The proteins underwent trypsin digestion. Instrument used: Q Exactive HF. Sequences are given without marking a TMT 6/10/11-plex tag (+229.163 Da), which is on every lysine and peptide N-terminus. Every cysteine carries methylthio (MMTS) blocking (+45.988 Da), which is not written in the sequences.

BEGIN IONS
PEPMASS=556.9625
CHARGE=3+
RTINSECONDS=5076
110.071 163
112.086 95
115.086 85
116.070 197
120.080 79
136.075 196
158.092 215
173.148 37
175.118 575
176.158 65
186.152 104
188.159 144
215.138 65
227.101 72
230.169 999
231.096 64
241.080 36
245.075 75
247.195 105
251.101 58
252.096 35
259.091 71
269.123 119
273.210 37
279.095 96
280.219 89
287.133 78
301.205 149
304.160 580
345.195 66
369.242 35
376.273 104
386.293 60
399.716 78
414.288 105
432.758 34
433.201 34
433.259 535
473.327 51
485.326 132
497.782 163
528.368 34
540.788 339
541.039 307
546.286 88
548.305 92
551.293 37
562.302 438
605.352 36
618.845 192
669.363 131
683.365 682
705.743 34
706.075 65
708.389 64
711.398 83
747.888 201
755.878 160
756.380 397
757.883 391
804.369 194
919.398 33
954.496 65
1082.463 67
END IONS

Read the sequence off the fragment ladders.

The precursor at m/z 556.9625 with charge 3+ has a neutral mass of 1667.866 Da.

y-ion series, C-terminus onward, starting at 19.018 (water plus a proton):
y1 175.118: +156.100 = R
y2 304.160: +129.042 = E
y3 433.201: +129.041 = E
y4 546.286: +113.085 = L/I
y6 804.369: +258.083 = maybe E + E
y7 919.398: +115.029 = D
y8 1082.463: +163.065 = Y
Delta (MH+ - last y): 586.41 = K(+229.16) with the terminal +229.16

What the steps support is KYD[gap 258.083]LEER; they leave the rest open. L is written for L/I.

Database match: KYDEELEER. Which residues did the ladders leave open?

258.083 Da is EE, whose residues add up to 258.085.
Peptide mass: 1667.877 Da (calculated).

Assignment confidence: very strong, 99%
Assignments: 175.118 (y1), 304.160 (y2), 433.201 (y3), 546.286 (y4), 804.369 (y6), 919.398 (y7), 1082.463 (y8), 433.259 (b3 2+), 497.782 (b4 2+), 562.302 (b5 2+), 618.845 (b6 2+), 683.365 (b7 2+), 747.888 (b8 2+), 158.092 (y1-NH3), 287.133 (y2-NH3), 551.293 (parent-NH3 3+), 231.096 (internal EE-CO), 241.080 (internal EE-H2O), 245.075 (internal DE), 251.101 (internal YD-CO), 259.091 (internal EE), 279.095 (internal YD), 112.086 (imm. R-NH3), 136.075 (imm. Y), 230.169 (whole tag)